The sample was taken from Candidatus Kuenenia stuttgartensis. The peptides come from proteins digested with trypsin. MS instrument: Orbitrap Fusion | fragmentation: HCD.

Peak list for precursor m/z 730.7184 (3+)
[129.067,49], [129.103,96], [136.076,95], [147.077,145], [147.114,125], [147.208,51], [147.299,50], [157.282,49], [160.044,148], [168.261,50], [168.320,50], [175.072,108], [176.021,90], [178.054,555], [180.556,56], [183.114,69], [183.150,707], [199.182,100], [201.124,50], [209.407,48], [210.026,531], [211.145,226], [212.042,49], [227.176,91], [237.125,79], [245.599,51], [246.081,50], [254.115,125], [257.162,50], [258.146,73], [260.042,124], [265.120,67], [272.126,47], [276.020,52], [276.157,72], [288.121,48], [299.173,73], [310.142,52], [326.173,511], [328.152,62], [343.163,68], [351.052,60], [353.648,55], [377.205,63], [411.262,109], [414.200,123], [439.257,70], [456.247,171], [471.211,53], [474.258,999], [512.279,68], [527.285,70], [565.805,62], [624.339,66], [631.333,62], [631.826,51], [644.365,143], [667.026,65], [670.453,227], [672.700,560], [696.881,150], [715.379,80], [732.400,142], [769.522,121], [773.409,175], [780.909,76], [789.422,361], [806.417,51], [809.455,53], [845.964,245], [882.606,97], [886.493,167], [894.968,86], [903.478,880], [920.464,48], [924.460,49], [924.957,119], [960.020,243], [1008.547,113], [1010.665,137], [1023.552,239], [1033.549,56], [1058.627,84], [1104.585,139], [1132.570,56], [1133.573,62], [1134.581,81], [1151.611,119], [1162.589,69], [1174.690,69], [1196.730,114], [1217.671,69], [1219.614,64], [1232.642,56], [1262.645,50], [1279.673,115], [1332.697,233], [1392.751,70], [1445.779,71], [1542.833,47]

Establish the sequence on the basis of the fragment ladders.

The precursor, m/z 730.7184 with charge state 3+, has neutral mass 2189.133 Da.

Here is the y series, read from the C-terminus and starting from water plus a proton (19.018):
y1 147.114: +128.096 = K
y2 276.157: +129.043 = E
y3 377.205: +101.048 = T
y4 474.258: +97.053 = P
y6 644.365: +170.107 = a gap consistent with A + V, or G + L/I
y7 773.409: +129.044 = E
y8 886.493: +113.084 = L/I
y9 1023.552: +137.059 = H
y10 1151.611: +128.059 = Q
y11 1279.673: +128.062 = Q
y12 1392.751: +113.078 = L/I
Delta mass, final y ion to intact peptide (MH+): 797.39 = a stretch that the mass alone does not identify

b ions: N-terminus first, starting mass one proton (1.007):
b2 175.072: +174.065 = tentatively S + S
b3 272.126: +97.054 = P

Joining the ladders at b 272.126 and y 1392.751: 526.27 = a stretch that the mass alone does not identify

Together the steps give {174.065}P{526.27}LQQHLE{170.107}PTEK, with each open stretch written as its mass. Leu and Ile weigh the same, so both are written L.

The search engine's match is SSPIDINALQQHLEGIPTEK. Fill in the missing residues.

- SS: calculated 174.064, observed 174.065
- IDINA: calculated 526.275, observed 526.27
- GI: calculated 170.106, observed 170.107
Calculated mass 2189.133 Da; observed 2189.133 Da.

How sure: very strong
Matched peaks:
m/z 147.114: y1
m/z 276.157: y2
m/z 377.205: y3
m/z 474.258: y4
m/z 644.365: y6
m/z 773.409: y7
m/z 886.493: y8
m/z 1023.552: y9
m/z 512.279: y9^2
m/z 1151.611: y10
m/z 1279.673: y11
m/z 1392.751: y12
m/z 696.881: y12^2
m/z 732.400: y13^2
m/z 789.422: y14^2
m/z 845.964: y15^2
m/z 903.478: y16^2
m/z 960.020: y17^2
m/z 1008.547: y18^2
m/z 672.700: y18^3
m/z 175.072: b2
m/z 272.126: b3
m/z 129.103: y1-H2O
m/z 258.146: y2-H2O
m/z 456.247: y4-H2O
m/z 1134.581: y10-NH3
m/z 1262.645: y11-NH3
m/z 631.333: y11-H2O^2
m/z 631.826: y11-NH3^2
m/z 1445.779: y13-H2O
m/z 780.909: y14-NH3^2
m/z 894.968: y16-NH3^2
m/z 254.115: b3-H2O
m/z 147.077: a2
m/z 183.150: internal PI-CO
m/z 211.145: internal PI
m/z 299.173: internal INA
m/z 310.142: internal PTE-H2O
m/z 326.173: internal PID
m/z 328.152: internal PTE
m/z 343.163: internal DIN
m/z 414.200: internal DINA
m/z 439.257: internal PIDI
m/z 624.339: internal PIDINA